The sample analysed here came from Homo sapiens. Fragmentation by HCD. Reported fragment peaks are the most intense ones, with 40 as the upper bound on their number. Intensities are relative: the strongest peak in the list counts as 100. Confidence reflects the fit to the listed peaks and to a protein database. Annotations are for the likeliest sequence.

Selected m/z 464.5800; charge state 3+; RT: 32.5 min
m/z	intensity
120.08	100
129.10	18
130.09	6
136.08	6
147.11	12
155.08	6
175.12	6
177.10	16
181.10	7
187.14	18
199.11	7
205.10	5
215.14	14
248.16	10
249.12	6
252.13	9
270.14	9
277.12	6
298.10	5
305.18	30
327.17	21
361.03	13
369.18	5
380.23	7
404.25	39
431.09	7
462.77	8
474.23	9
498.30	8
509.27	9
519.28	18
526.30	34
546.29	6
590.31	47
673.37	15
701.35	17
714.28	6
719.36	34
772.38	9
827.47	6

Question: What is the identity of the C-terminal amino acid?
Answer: K, that is, lysine.

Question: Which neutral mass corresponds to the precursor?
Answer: 1390.718 Da, from (m/z − 1.00728) × 3.

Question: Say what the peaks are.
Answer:
147.11: y1 +K
248.16: y2 +T
305.18: y3 +G
404.25: y4 +V
519.28: y5 +D
590.31: y6 +A
719.36: y7 +E
526.30: b6
673.37: b7 +F
129.10: y1-H2O
130.09: y1-NH3
701.35: y7-H2O
380.23: b4-H2O
509.27: b6-NH3
498.30: a6
177.10: int. GF-CO
181.10: int. PT-H2O
199.11: int. PT
205.10: int. GF
249.12: int. FE-CO
252.13: int. APT-H2O
270.14: int. APT
277.12: int. FE
327.17: int. PTAG
474.23: int. PTAGF
120.08: imm F

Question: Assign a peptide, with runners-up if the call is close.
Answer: KAPTAGFEADVGTK 0.90

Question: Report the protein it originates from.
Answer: CMP-N-acetylneuraminate-beta-galactosamide-alpha-2,3-sialyltransferase 1 (ST3GAL1, Q11201), residues 171 to 184.

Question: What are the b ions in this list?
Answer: b6 and b7.